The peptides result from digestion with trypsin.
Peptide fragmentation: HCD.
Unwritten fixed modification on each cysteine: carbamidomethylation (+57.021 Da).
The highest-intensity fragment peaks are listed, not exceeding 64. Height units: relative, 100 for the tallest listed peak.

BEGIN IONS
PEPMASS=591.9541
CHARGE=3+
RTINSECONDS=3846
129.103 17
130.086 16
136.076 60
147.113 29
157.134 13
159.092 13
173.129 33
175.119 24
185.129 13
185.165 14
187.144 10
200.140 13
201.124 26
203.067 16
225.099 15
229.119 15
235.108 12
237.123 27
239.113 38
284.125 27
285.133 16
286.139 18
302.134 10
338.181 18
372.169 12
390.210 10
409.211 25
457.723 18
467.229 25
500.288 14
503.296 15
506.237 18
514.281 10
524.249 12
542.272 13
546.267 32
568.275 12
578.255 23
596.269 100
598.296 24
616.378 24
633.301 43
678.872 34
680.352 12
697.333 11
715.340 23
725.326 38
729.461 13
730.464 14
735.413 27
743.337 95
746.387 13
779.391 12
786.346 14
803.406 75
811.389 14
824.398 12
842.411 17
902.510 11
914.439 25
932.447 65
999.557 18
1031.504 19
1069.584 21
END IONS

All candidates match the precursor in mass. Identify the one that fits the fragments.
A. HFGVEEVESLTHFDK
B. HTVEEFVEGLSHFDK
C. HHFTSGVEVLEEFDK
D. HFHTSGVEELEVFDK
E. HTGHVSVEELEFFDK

HTVEEFVEGLSHFDK, labeled B. In terms of matched b and y ions, the counts are 4 for A, 15 for B, 2 for C, 3 for D and 3 for E.

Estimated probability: 99%
Fragment annotation:
129.103 → y1-H2O
130.086 → y1-NH3
147.113 → y1
173.129 → int(TV-CO)
201.124 → int(TV)
225.099 → int(SH)
229.119 → int(VE)
239.113 → b2
285.133 → int(HF)
286.139 → int(VEG)
338.181 → b3
372.169 → b6 2+
409.211 → y3
457.723 → y8-H2O 2+
467.229 → b4
546.267 → y4
568.275 → a5
578.255 → b5-H2O
596.269 → b5
633.301 → y5
715.340 → a6
725.326 → b6-H2O
743.337 → b6
746.387 → y6
803.406 → y7
824.398 → b7-H2O
842.411 → b7
914.439 → y8-H2O
932.447 → y8
1031.504 → y9